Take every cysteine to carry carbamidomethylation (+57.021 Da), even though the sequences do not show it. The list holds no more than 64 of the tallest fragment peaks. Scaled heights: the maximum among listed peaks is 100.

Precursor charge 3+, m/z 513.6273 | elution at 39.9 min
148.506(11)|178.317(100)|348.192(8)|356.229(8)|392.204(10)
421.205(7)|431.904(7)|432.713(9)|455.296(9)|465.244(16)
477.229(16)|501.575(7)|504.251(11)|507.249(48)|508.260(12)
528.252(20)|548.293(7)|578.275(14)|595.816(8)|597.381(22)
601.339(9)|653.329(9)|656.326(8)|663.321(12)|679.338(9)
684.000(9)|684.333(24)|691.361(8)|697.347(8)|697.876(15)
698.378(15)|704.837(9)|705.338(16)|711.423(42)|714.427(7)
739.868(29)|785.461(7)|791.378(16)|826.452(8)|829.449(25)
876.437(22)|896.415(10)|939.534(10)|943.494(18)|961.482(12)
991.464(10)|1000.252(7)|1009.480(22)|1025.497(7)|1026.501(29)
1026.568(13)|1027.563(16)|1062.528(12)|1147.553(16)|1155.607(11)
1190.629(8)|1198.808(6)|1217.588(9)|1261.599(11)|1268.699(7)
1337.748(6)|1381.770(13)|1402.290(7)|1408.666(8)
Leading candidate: KRPPTNDLSEIIR (confident, 99%)
Modified residues: none
Formula: C66H115N21O21
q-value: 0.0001
Measured neutral mass: 1537.860 Da
Assigned peaks:
| m/z | ion |
|---|---|
| 711.423 | c6 |
| 829.449 | z7 |
| 597.381 | c5 |
| 943.494 | z8 |
| 1027.563 | c9 isotope |
| 698.378 | z12++ isotope |
| 697.876 | z12++ |
| 1026.568 | c9 |
| 1381.770 | c12 |
| 1155.607 | c10 |
| 939.534 | c8 |
| 601.339 | z5 |
| 826.452 | c7 |
| 1268.699 | c11 |
| 714.427 | z6 |

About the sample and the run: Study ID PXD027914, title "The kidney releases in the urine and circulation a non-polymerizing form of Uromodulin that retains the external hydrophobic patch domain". Conditions of this sample: organism: Homo sapiens; method: Orbitrap Fusion Lumos, trypsin digest, EThcD. The digestion used trypsin. MS2 fragmentation method: EThcD.